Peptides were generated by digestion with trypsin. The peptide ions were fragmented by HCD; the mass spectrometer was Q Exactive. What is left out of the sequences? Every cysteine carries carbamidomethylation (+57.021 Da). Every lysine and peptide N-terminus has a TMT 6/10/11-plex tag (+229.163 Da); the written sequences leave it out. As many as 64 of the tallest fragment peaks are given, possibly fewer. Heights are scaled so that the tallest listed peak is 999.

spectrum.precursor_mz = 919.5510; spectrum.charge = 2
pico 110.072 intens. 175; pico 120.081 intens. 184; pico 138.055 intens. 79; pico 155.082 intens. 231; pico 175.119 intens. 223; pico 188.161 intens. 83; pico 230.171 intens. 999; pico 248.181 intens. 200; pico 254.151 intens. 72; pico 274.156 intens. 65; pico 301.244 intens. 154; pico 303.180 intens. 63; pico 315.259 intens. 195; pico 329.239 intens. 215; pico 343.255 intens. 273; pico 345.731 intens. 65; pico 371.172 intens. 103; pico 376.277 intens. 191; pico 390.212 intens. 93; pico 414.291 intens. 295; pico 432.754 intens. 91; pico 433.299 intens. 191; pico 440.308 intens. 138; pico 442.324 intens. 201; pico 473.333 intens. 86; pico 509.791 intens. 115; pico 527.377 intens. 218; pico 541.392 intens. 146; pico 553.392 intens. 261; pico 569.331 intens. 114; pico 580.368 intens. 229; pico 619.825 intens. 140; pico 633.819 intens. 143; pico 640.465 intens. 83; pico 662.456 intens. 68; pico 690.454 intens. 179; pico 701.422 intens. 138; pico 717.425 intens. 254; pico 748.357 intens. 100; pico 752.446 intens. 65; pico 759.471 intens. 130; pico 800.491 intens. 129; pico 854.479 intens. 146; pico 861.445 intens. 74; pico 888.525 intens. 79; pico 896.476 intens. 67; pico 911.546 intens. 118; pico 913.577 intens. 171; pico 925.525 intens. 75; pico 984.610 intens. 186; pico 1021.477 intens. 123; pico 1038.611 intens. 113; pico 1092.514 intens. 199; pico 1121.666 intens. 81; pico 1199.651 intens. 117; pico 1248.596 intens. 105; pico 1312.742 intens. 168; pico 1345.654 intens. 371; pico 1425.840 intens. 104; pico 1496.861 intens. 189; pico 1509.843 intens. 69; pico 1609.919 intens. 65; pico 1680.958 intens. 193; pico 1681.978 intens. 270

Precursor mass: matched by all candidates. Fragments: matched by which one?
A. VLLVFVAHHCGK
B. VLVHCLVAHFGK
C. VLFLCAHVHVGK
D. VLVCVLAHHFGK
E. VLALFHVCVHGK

Pick D, VLVCVLAHHFGK.

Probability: 0.99
Ion assignments: H immonium 110.072, F immonium 120.081, cleaved tag 230.171, a1 301.244, b1 329.239, y1 376.277, y2 433.299, b2 442.324, b3 541.392, y8^2 569.331, y3 580.368, b4 701.422, y4 717.425, b5 800.491, y5 854.479, b6 913.577, y6 925.525, b7 984.610, y7 1038.611, b8 1121.666, y11 1509.843